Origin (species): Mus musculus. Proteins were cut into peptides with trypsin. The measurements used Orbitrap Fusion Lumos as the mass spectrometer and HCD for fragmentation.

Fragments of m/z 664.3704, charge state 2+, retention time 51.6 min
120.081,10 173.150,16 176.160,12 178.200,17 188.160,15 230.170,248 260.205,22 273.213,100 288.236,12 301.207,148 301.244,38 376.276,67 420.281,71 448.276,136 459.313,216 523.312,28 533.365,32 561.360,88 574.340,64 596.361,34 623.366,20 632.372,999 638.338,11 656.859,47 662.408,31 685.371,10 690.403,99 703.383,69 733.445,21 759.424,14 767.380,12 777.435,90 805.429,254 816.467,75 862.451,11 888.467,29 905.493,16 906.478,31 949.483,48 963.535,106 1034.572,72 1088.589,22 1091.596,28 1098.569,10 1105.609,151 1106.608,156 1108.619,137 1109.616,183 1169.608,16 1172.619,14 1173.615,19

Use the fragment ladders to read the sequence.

From precursor m/z 664.3704 and charge 2+, the neutral mass comes to 1326.726 Da.

Stepping through the y ions from the C-terminus, beginning from water plus a proton (19.018):
y1 376.276: +357.258 = K(+229.16)
y2 523.312: +147.036 = M(+15.99)
y3 638.338: +115.026 = D
y4 767.380: +129.042 = E
Between the last y ion and the whole peptide (MH+): 560.35 = a stretch that the mass alone does not identify

The b-ion series, read from the N-terminus, with a start of 1.007 (one proton):
b1 301.207: +300.200 = A with the terminal +229.16
b2 448.276: +147.069 = F
b3 561.360: +113.084 = L/I
b4 690.403: +129.043 = E
b5 805.429: +115.026 = D
Interval from the last b ion to the full peptide (MH+ less H2O): 504.29 = maybe K(+229.16) + M(+15.99); order not shown

Result: [TMT6plex]-AFLEDM[Oxidation]K[TMT6plex], 1326.726 Da (calculated). The ladders do not distinguish L from I.

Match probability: 99%
Matched peaks: {"imm. F": 120.081, "whole tag": 230.170, "a1": 273.213, "b1": 301.207, "y1": 376.276, "a2": 420.281, "b2": 448.276, "y2-CH4SO": 459.313, "y2": 523.312, "a3": 533.365, "b3": 561.360, "y3-CH4SO": 574.340, "precursor-CH4SO^2+": 632.372, "y3": 638.338, "a4": 662.408, "b4": 690.403, "y4-CH4SO": 703.383, "y4": 767.380, "a5": 777.435, "b5": 805.429, "y5-CH4SO": 816.467, "y5-H2O": 862.451, "b6-CH4SO": 888.467, "y6-CH4SO": 963.535}